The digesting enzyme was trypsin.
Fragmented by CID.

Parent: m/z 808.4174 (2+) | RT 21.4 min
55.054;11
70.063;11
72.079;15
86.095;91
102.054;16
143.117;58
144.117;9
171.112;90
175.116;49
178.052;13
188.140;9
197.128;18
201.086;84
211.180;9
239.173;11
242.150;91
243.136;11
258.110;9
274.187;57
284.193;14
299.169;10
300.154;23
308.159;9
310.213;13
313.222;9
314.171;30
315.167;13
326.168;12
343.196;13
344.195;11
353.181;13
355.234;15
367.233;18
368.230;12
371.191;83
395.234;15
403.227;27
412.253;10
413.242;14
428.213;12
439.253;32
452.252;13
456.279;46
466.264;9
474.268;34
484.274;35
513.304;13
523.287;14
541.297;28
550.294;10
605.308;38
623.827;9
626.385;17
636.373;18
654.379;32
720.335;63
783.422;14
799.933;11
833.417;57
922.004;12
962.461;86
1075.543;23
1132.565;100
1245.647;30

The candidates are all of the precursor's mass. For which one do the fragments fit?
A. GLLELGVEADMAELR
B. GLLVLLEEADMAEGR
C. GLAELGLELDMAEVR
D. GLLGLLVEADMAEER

Best fit: C
Number of matched b and y ions: 4 for A, 3 for B, 18 for C and 3 for D.

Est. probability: 99%
Explained peaks:
175.116  y1
274.187  y2
403.227  y3
474.268  y4
605.308  y5
720.335  y6
833.417  y7
962.461  y8
1075.543  y9
1132.565  y10
1245.647  y11
171.112  b2
242.150  b3
371.191  b4
484.274  b5
541.297  b6
654.379  b7
783.422  b8
353.181  b4-H2O
466.264  b5-H2O
523.287  b6-H2O
636.373  b7-H2O
143.117  a2
343.196  a4
456.279  a5
513.304  a6
626.385  a7
201.086  int(AE)
300.154  int(ELG)
314.171  int(LAE)
413.242  int(ELGL)
72.079  imm. V
86.095  imm. L/I
102.054  imm. E